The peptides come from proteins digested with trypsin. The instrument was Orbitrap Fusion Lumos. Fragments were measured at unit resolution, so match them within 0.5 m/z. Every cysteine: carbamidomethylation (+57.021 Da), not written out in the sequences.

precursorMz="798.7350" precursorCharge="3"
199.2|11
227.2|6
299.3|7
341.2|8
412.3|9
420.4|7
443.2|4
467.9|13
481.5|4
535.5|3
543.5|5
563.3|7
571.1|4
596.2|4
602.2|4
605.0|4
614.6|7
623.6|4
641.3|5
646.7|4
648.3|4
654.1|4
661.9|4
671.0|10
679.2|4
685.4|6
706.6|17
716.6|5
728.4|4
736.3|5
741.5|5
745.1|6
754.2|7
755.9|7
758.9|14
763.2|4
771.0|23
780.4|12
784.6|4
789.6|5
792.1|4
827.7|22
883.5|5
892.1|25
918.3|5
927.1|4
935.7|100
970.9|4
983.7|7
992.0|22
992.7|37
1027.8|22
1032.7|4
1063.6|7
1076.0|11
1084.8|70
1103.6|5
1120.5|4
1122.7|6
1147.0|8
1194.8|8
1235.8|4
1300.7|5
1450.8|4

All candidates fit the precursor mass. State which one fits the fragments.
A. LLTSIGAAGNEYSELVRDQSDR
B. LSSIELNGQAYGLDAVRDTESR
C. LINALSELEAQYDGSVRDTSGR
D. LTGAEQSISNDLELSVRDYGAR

Option C. In terms of matched b and y ions, the counts are 4 for A, 1 for B, 17 for C and 1 for D.

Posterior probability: 0.99
Peak assignments: a2+ at 199.2, b2+ at 227.2, b3+ at 341.2, b4+ at 412.3, y4+ at 420.4, y9++ at 467.9, y5+ at 535.5, y12++ at 671.0, y13++ at 706.6, b7+ at 741.5, y14++ at 771.0, y15++ at 827.7, y16++ at 892.1, y17++ at 935.7, y18++ at 992.0, y19++ at 1027.8, y20++ at 1084.8